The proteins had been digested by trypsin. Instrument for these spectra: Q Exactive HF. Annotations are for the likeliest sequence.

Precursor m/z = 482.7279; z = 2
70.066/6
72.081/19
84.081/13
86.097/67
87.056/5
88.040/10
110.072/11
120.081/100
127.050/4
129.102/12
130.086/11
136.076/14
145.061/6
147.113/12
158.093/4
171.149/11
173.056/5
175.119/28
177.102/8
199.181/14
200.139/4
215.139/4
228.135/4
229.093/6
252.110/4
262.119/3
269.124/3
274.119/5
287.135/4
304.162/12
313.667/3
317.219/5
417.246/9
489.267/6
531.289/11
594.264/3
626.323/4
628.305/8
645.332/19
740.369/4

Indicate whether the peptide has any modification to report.
None to report.

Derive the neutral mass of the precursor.
A neutral mass of 963.441 Da follows from (m/z − 1.00728) × 2.

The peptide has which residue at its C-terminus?
It is arginine (R).

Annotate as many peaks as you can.
175.119 (y1 +R), 304.162 (y2 +E), 417.246 (y3 +I), 531.289 (y4 +N), 645.332 (y5 +N), 173.056 (b2 +DG), 158.093 (y1-NH3), 287.135 (y2-NH3), 628.305 (y5-NH3), 88.040 (a1), 145.061 (a2), 200.139 (int. NI-CO), 228.135 (int. NI), 229.093 (int. NN), 262.119 (int. FN), 86.097 (imm. L/I), 87.056 (imm. N), 120.081 (imm. F)

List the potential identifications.
* DGFNNIER (99%)

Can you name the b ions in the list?
b2.

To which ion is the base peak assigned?
m/z 120.081 corresponds to imm. F, i.e. the immonium ion of phenylalanine.

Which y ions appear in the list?
y1, y2, y3, y4 and y5.

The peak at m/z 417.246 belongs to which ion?
The identity of the m/z 417.246 peak is y3: the last 3 residues (IER), charge 1+.